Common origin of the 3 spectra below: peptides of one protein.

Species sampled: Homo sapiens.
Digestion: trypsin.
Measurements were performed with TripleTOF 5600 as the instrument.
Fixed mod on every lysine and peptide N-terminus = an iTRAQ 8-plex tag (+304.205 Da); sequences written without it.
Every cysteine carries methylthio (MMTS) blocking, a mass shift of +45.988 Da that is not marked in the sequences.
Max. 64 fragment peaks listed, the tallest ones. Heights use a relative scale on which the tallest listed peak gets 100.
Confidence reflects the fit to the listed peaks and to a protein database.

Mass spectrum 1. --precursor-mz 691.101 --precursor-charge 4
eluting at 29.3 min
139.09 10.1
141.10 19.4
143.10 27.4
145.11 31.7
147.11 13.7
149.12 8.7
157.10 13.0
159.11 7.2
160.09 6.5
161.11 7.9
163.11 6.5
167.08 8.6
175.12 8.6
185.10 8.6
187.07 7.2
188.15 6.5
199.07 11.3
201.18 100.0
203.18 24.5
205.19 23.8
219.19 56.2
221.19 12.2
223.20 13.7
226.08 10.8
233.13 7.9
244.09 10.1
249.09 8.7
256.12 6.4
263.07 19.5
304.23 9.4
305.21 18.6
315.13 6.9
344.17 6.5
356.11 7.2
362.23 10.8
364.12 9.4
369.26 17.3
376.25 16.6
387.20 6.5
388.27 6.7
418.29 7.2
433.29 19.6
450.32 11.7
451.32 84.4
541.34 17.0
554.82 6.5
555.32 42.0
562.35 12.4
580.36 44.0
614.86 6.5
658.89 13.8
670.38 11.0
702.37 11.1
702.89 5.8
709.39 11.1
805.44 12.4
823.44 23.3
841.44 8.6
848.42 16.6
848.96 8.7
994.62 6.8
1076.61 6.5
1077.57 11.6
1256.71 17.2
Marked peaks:
y1: 451.32
y2: 580.36
b4++: 555.32
y4: 823.44
whole tag: 305.21
b1++: 369.26
b5: 1256.71
y4-H2O: 805.44
y2-H2O: 562.35
b6++: 702.37
int TM[Oxidation]D: 364.12
Possible peptides: {"KQEDFM[Oxidation]TTM[Oxidation]DANEEK": "99%"}

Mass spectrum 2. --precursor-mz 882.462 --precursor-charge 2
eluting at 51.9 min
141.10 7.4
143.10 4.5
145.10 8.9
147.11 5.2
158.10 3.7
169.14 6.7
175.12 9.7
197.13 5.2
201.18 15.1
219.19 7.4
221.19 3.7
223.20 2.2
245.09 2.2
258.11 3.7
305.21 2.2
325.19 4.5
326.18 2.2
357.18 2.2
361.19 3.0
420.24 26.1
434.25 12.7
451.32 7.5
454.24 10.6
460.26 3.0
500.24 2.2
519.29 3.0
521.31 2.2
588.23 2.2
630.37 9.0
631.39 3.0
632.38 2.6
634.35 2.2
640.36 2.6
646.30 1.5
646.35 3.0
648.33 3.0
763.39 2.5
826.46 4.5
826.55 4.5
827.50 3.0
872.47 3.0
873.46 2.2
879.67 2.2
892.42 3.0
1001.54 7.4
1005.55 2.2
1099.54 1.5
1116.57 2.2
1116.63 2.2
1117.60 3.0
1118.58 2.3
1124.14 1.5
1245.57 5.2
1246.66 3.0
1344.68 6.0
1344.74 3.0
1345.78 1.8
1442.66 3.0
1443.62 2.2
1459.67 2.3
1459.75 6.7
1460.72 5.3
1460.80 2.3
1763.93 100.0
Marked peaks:
b1: 420.24
y1: 175.12
y8: 1001.54
y11: 1344.68
y1-NH3: 158.10
b5: 892.42
b4: 763.39
b7: 1118.58
parent-H2O++: 873.46
y9: 1116.57
y9-NH3: 1099.54
Possible peptides: {"DVEDEILWVGER": "99%"}

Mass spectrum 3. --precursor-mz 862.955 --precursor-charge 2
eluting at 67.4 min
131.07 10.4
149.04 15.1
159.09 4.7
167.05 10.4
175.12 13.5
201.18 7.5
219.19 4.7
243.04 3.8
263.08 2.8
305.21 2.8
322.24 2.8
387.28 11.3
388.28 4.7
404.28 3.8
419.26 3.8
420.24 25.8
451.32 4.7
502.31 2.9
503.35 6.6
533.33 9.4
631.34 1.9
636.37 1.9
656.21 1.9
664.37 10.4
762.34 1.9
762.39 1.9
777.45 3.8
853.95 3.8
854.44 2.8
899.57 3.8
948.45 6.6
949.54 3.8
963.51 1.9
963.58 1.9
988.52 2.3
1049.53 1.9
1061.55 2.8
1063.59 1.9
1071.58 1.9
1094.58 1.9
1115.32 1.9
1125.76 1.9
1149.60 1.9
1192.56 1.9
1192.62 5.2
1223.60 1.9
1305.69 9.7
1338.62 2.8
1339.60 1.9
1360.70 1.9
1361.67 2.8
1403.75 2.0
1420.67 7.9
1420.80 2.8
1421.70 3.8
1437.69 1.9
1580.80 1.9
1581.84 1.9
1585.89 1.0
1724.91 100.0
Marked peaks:
parent: 1724.91
b1: 420.24
y1: 175.12
b3: 664.37
y10: 1305.69
b2: 533.33
y7: 948.45
immonium W: 159.09
b4: 777.45
parent-H2O++: 853.95
parent-NH3++: 854.44
y8: 1061.55
b8: 1338.62
b9: 1437.69
y5: 631.34
a3: 636.37
y6: 762.39
b6: 1094.58
b7: 1223.60
Possible peptides: {"DLMLWMEDVIR": "99%"}

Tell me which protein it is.
Spectrin beta chain, non-erythrocytic 1 (SPTBN1, Q01082).